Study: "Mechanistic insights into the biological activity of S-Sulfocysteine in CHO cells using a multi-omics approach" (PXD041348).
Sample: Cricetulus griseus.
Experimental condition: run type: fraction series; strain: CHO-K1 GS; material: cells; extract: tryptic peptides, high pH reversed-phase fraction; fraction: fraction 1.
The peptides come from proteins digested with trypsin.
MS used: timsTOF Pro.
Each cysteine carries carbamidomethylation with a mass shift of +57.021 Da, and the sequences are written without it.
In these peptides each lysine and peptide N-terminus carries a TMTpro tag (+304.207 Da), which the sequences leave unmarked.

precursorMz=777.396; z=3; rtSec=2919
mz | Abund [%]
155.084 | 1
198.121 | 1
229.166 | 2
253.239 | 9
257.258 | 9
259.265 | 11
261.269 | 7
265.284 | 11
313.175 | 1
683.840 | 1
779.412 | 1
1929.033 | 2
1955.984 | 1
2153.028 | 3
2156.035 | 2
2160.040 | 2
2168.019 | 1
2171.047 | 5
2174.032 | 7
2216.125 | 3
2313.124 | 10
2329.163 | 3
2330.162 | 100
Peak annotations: 2330.16 (prec), 1955.98 (b16-NH3)
ID: ERESAEQSSGPGPSLRPQN (60%)
Measured neutral mass: 2329.166 Da